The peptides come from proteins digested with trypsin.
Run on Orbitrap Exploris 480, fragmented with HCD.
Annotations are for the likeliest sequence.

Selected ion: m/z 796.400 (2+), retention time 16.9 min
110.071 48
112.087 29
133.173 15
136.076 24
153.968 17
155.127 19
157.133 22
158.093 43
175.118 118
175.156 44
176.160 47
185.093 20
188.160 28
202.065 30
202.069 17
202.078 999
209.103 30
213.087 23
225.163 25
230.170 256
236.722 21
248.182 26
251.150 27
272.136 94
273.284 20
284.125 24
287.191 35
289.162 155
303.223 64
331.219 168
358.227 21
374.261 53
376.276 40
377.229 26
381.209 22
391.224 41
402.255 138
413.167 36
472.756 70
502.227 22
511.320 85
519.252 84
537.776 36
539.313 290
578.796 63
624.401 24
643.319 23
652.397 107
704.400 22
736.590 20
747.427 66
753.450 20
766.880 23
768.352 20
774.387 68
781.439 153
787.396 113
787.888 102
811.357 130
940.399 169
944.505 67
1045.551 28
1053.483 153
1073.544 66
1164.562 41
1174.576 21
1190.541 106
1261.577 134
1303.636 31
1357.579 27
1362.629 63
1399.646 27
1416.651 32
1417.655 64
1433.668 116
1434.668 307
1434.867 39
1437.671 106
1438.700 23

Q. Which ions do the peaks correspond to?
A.
- 539.313: b3
- 230.170: cleaved tag
- 940.399: y7
- 331.219: b1
- 289.162: y2
- 781.439: b5
- 1053.483: y8
- 402.255: b2
- 1261.577: y10
- 811.357: y6
- 175.118: y1
- 787.396: p-H2O++
- 652.397: b4
- 1190.541: y9
- 787.888: p-NH3++
- 272.136: y2-NH3
- 511.320: a3
- 519.252: y4
- 472.756: b6++
- 944.505: b6
- 1073.544: b7
- 303.223: a1
- 578.796: b8-H2O++
- 374.261: a2
- 110.071: immonium H
- 158.093: y1-NH3
- 391.224: b5++
- 1303.636: b9
- 209.103: internal AH
- 112.087: immonium R-NH3
- 1045.551: a7
- 251.150: internal HI
- 624.401: a4
- 136.076: immonium Y
- 643.319: b9-H2O++
- 502.227: y4-NH3
- 753.450: a5

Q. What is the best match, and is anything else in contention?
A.
1. (tmt)-TAHIEYETENR, 0.99

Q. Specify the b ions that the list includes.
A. b1, b2, b3, b4, b5, b6, b7 and b9.

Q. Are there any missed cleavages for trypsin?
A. Count: 0.

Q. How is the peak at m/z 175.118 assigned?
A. The peak at m/z 175.118 is the ion y1, which here means the last residue (R), charge 1+.

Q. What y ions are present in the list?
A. y1, y2, y4, y6, y7, y8, y9 and y10.